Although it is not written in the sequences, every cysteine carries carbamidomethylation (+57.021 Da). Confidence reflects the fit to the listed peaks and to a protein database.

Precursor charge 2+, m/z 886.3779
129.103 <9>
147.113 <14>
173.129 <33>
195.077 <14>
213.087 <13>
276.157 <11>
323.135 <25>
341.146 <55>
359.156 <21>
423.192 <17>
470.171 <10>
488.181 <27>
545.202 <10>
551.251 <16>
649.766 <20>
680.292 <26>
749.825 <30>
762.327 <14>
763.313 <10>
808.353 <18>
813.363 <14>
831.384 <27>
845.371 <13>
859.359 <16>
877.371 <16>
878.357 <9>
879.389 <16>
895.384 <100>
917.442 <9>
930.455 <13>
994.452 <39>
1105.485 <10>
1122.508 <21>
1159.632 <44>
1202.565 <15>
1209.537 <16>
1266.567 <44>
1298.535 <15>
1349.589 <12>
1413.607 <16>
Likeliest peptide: ETQM(+15.99)GSQVSQEQM(+15.99)EK
Conf.: firm
Calculated mass: 1770.7400 Da
Precursor mass error: +0.7 ppm
Explained intensity: 71%
Bonds covered: 12 of 14
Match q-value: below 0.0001
Protein match: Aldehyde dehydrogenase family protein (GPY51_05675, A0A6L9JKY3)
Residues: 330-344
Species: Photorhabdus laumondii
Measured neutral mass: 1770.741 Da
Matched peaks: y1-H2O at 129.103, y1 at 147.113, b2-H2O at 213.087, y2 at 276.157, b3-H2O at 341.146, b3 at 359.156, y3 at 423.192, b4-H2O at 488.181, b5-H2O at 545.202, y4 at 551.251, y5 at 680.292, y13-H2O²⁺ at 762.327, y6 at 808.353, y7-CH4SO at 831.384, b8-H2O at 859.359, b8 at 877.371, y7-NH3 at 878.357, y7 at 895.384, y8-CH4SO at 930.455, y8 at 994.452, y9-NH3 at 1105.485, y9 at 1122.508, y11-CH4SO at 1202.565, y10 at 1209.537, y11 at 1266.567, y12-CH4SO at 1349.589, y12 at 1413.607

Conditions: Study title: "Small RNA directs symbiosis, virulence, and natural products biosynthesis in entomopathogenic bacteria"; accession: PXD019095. Material from Photorhabdus laumondii was analysed. The protein sample was treated with trypsin for digestion. The peptides were measured on Q Exactive.